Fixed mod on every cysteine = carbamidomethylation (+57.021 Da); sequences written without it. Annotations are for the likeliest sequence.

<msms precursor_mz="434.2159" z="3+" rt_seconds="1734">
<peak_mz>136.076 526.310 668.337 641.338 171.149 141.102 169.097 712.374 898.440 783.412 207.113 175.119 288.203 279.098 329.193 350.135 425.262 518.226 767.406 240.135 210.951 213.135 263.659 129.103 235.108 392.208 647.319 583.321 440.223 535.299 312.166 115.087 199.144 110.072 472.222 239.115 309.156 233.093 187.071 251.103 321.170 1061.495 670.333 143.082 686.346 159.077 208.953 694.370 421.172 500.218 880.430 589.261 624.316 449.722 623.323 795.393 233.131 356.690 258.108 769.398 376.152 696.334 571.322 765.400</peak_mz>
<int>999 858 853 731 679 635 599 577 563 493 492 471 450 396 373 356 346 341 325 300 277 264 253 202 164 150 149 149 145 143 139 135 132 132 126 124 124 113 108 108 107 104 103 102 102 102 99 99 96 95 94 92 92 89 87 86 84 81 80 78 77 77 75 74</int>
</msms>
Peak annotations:
- 175.119: y1
- 288.203: y2
- 425.262: y3
- 213.135: y3++
- 526.310: y4
- 263.659: y4++
- 641.338: y5
- 321.170: y5++
- 712.374: y6
- 356.690: y6++
- 783.412: y7
- 392.208: y7++
- 898.440: y8
- 449.722: y8++
- 1061.495: y9
- 169.097: b2
- 240.135: b3
- 518.226: b5
- 589.261: b6
- 623.323: y5-H2O
- 624.316: y5-NH3
- 312.166: y5-H2O++
- 694.370: y6-H2O
- 765.400: y7-H2O
- 880.430: y8-H2O
- 500.218: b5-H2O
- 141.102: a2
- 115.087: internal AA-CO
- 143.082: internal AA
- 159.077: internal DA-CO
- 187.071: internal DA
- 207.113: internal AY-CO
- 235.108: internal AY
- 239.115: internal TH
- 251.103: internal YD-CO
- 258.108: internal DAA
- 279.098: internal YD
- 350.135: internal AYD
- 421.172: internal AAYD
- 110.072: imm(H)
- 136.076: imm(Y)
Peptide matches:
  PAAYDAADTHLR, probability 99%
Modified residues: none
Molecular formula: C56H85N17O19
Calculated mass: 1299.6208 Da
Precursor mass error: +3.9 ppm
Intensity explained: 72%
From protein: Guanidinoacetate N-methyltransferase (GAMT, Q14353)
Protein positions: 24-35
Organism: Homo sapiens
Precursor neutral mass: 1299.626 Da
Stretches of unproven order: P1-A2

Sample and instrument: The sample under study is from Homo sapiens. Fragmentation was carried out by HCD.